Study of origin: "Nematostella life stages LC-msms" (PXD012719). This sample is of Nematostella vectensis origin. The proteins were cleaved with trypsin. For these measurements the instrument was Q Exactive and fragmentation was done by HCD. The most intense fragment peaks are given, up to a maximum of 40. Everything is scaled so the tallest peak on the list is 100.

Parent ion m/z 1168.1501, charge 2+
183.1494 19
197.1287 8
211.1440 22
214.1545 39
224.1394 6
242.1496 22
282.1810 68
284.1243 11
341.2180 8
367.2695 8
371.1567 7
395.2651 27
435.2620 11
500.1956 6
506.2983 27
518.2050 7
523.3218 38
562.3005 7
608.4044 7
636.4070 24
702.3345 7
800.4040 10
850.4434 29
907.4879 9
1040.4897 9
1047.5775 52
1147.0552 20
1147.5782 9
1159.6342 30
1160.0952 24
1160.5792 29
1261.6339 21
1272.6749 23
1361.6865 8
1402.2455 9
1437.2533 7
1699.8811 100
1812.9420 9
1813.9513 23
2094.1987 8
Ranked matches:
1. QIPLALPELVSNFITHNLGMK: 90%
Modified residues: none | Elemental formula: C107H175N27O29S | Theoretical neutral mass: 2334.2770 Da | Error: +3.7 ppm | Intensity explained: 68% | Cleavages seen: 6 of 20 | Species: Nematostella vectensis | Precursor neutral mass: 2334.286 Da
Ions assigned:
* 183.1494 = internal IP-CO
* 211.1440 = internal IP
* 214.1545 = a2+
* 224.1394 = b2-H2O+
* 242.1496 = b2+
* 282.1810 = internal PLA
* 395.2651 = internal IPLA
* 435.2620 = b4-NH3+
* 506.2983 = b5-NH3+
* 523.3218 = b5+
* 562.3005 = y5+
* 636.4070 = b6+
* 800.4040 = y7+
* 850.4434 = y15++
* 1047.5775 = y19++
* 1159.6342 = prec-NH3++
* 1261.6339 = y11+
* 1699.8811 = y15+